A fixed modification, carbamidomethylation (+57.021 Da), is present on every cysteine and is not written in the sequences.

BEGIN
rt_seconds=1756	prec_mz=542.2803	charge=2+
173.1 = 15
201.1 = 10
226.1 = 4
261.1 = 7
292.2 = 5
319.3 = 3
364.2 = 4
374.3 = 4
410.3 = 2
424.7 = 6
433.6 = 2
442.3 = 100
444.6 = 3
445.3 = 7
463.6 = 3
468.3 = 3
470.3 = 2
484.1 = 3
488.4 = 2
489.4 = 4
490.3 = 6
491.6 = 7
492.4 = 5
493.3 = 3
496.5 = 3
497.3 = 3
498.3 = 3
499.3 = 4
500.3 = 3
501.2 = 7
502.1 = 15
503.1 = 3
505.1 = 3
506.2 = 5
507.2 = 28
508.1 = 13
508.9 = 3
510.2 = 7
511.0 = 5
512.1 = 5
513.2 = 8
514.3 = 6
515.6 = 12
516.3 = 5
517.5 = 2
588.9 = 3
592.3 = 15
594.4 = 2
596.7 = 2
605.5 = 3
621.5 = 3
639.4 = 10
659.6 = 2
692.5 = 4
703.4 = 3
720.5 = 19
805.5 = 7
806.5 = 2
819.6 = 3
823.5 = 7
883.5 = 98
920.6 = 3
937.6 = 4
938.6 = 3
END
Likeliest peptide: TVYQM[Oxidation]ALNK
Posterior probability: 99%
Mods: oxidation on M5
Formula: C47H78N12O15S
Precursor error: +2.8 ppm
Backbone bonds with an ion: 7 of 8
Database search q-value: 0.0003
Precursor neutral mass: 1082.546 Da
Order not fixed by the main ion series: T1-V2
Peak identities:
mz,ion
173.1,a2
201.1,b2
261.1,y2
364.2,b3
374.3,y3
442.3,y7^2+
445.3,y4
592.3,y5
639.4,b5
703.4,y6-17
720.5,y6
805.5,b7-18
823.5,b7
883.5,y7
937.6,b8

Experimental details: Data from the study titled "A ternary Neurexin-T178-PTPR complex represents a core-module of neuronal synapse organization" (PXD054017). Organisms in this study: Mus musculus and Rattus norvegicus. The protease here was trypsin. Fragmentation type: CID. Low-resolution MS/MS; allow 0.5 m/z on fragment masses.